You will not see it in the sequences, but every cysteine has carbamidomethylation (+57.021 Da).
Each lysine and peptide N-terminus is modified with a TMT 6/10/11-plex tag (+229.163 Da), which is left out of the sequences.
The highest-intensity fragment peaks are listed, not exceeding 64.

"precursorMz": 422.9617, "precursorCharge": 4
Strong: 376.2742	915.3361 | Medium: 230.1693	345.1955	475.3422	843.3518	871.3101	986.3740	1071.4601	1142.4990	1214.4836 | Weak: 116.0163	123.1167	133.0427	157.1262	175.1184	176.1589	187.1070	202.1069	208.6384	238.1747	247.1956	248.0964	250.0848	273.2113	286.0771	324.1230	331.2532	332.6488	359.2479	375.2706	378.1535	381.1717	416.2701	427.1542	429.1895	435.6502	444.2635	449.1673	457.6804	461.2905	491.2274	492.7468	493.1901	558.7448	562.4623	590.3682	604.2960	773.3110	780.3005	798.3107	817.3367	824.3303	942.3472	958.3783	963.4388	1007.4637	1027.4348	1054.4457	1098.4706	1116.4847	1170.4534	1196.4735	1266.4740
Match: DVCTGDALDVK with a calcium ion in place of two protons (+37.947 Da); the site is not settled
ID confidence: 90%
Protein match: Phosphatidic acid phosphatase type 2/haloperoxidase domain-containing protein (NEMVEDRAFT_v1g14389, A7SMY4)
Residues: 123-133
Organism: Nematostella vectensis
Measured neutral mass: 1687.818 Da
Explained peaks: 133.0427 (imm C(cam)) | 230.1693 (intact tag) | 238.1747 (y2^2+) | 345.1955 (b1) | 359.2479 (y1-17) | 376.2742 (y1) | 416.2701 (a2) | 444.2635 (b2) | 475.3422 (y2) | 492.7468 (y7^2+) | 590.3682 (y3) | 604.2960 (b3) | 915.3361 (b6) | 958.3783 (a7) | 986.3740 (b7) | 1196.4735 (b9-18) | 1214.4836 (b9)

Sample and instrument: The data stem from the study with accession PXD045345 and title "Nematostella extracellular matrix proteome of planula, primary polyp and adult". Organism of origin: Nematostella vectensis. Recorded for this sample: material: decellularized mesoglea (extracellular matrix). The protease used was trypsin. Spectrometer: Q Exactive.